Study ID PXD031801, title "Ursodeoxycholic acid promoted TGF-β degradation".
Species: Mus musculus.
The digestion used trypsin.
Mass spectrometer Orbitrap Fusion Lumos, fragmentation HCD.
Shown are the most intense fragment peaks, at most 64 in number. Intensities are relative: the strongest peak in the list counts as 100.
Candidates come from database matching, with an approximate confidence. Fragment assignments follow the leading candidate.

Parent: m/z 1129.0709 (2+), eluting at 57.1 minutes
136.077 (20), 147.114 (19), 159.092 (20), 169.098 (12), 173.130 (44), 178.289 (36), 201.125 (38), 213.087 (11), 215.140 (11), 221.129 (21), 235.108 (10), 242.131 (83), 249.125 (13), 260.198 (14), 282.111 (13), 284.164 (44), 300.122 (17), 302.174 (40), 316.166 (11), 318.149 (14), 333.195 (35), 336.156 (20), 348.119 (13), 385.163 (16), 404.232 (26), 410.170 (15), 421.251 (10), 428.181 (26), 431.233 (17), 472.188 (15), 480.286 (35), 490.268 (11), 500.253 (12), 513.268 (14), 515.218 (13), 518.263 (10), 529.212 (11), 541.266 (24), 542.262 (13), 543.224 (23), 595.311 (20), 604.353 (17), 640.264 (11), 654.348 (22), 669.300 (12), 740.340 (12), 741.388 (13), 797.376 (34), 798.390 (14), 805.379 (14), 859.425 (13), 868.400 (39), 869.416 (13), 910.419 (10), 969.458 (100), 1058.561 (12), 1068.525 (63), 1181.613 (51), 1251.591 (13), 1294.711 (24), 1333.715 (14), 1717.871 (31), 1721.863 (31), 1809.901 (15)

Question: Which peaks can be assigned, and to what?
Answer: 136.077 = imm Y | 147.114 = y1+ | 173.130 = a2+ | 201.125 = b2+ | 213.087 = int PD | 215.140 = int LT | 221.129 = int TF-CO | 235.108 = int FS | 249.125 = int TF | 260.198 = y2+ | 282.111 = int SPD-H2O | 284.164 = b3-H2O+ | 300.122 = int SPD | 302.174 = b3+ | 318.149 = int TFS-H2O | 336.156 = int TFS | 428.181 = int PDSQ | 431.233 = b4-H2O+ | 480.286 = y4+ | 518.263 = b5-H2O+ | 541.266 = int PDSQL | 595.311 = y5+ | 654.348 = int PDSQLL | 797.376 = y7+ | 868.400 = y8+ | 969.458 = y9+ | 1068.525 = y10+ | 1181.613 = y11+ | 1294.711 = y12+ | 1721.863 = y16+

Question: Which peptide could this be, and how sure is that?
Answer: SLTFSPDSQLLVTASDDGYIK (very high, 99%)